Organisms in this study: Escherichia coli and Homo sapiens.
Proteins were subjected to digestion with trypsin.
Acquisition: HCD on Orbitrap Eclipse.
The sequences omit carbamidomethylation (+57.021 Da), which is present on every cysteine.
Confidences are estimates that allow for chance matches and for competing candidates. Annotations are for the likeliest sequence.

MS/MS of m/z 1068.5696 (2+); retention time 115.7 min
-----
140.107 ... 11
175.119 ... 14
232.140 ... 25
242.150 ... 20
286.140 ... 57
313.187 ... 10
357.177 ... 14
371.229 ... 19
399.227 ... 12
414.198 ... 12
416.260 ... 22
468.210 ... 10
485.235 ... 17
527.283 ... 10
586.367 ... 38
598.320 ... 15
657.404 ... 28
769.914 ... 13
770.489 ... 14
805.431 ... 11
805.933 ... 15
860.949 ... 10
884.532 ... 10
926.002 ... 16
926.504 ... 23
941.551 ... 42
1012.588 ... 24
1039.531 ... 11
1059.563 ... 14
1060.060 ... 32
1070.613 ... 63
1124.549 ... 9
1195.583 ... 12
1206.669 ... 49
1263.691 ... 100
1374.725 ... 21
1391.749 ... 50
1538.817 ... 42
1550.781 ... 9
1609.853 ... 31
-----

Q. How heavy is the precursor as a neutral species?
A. From (m/z − 1.00728) × 2 we get 2135.125 Da.

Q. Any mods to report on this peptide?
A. Yes, report propionylation on K19.

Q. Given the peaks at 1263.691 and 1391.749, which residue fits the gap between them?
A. The observed gap, 128.058, agrees with the residue mass of glutamine (Q), 128.059.

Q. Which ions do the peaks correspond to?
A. 175.12 [y1] | 232.14 [y2] | 416.26 [y3] | 586.37 [y5] | 657.40 [y6] | 770.49 [y7] | 884.53 [y8] | 941.55 [y9] | 1012.59 [y10] | 1206.67 [y12] | 1263.69 [y13] | 1391.75 [y14] | 1538.82 [y15] | 769.91 [y15^2] | 1609.85 [y16] | 805.43 [y16^2] | 926.00 [y18^2] | 286.14 [b3] | 399.23 [b4] | 527.28 [b5] | 598.32 [b6] | 1124.55 [b11] | 1195.58 [b12] | 1550.78 [b16] | 860.95 [b18^2] | 1374.73 [y14-NH3] | 371.23 [a4] | 1059.56 [precursor-H2O^2] | 1060.06 [precursor-NH3^2] | 242.15 [internal LQ] | 313.19 [internal LQA] | 357.18 [internal DLQ] | 414.20 [internal GDLQ] | 805.93 [y16^2 M+1] | 926.50 [y18^2 M+1]

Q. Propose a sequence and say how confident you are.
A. IGDLQAFQGHGAGNLAGLK[+56.0262]GR - high

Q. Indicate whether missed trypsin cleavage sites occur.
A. It has none.

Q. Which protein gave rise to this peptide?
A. Amino acid transporter heavy chain SLC3A2 (SLC3A2, P08195, Homo sapiens), residues 227 to 247.